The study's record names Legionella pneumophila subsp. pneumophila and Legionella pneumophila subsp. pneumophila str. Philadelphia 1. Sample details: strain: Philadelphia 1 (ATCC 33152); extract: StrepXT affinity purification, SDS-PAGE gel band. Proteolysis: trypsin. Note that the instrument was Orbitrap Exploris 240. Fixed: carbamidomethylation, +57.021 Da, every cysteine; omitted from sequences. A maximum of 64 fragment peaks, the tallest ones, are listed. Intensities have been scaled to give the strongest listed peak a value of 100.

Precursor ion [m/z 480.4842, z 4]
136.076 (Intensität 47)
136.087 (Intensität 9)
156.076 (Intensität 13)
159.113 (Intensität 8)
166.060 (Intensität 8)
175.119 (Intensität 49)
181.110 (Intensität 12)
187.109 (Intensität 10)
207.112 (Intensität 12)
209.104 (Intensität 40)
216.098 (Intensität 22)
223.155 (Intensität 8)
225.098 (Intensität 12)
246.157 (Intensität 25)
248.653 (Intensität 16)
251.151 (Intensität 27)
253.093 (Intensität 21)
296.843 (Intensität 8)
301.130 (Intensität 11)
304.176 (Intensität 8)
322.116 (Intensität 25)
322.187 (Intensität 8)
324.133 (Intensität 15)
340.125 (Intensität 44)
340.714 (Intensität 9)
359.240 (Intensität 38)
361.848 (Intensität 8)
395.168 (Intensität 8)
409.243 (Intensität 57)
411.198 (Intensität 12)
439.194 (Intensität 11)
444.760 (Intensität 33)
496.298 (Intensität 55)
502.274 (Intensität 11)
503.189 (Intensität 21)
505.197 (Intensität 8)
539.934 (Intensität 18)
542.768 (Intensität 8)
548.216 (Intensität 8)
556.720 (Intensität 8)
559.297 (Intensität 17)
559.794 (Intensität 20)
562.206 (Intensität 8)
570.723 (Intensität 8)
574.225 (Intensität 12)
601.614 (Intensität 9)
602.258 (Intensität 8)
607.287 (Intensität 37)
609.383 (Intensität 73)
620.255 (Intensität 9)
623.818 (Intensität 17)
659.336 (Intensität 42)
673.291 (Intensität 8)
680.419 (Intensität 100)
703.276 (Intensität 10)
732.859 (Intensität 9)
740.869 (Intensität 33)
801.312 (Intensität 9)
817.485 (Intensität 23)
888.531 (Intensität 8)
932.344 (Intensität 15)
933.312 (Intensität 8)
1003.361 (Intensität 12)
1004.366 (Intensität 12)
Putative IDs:
- VSDHYAENDAHALHLAR [secure, 99%]
PTMs: none; Molecular formula: C82H123N27O27; Calculated monoisotopic mass: 1917.9082 Da; Mass error: -0.2 ppm; Explained intensity: 82%; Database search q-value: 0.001; Protein: Propionyl CoA carboxylase beta subunit (lpg1827, Q5ZUH1); Neutral mass: 1917.908 Da; Cleavage: one end was not made by the enzyme
Labelled peaks: 175.12 = y1, 246.16 = y2, 359.24 = y3, 496.30 = y4, 248.65 = y4++, 609.38 = y5, 680.42 = y6, 340.71 = y6++, 817.49 = y7, 409.24 = y7++, 444.76 = y8++, 296.84 = y8+++, 502.27 = y9++, 559.30 = y10++, 623.82 = y11++, 659.34 = y12++, 740.87 = y13++, 539.93 = y14+++, 607.29 = y16+++, 187.11 = b2, 439.19 = b4, 602.26 = b5, 673.29 = b6, 620.26 = b11++, 159.11 = a2, 411.20 = a4, 181.11 = int. AH-CO, 209.10 = int. AH, 223.16 = int. LH-CO, 225.10 = int. DH-CO, 251.15 = int. LH, 253.09 = int. DH, 301.13 = int. HY, 322.12 = int. SDH-H2O, 322.19 = int. HAL, 324.13 = int. DAH, 340.13 = int. SDH, 395.17 = int. DAHA, 503.19 = int. SDHY, 136.08 = imm(Y), 559.79 = y10++ 13C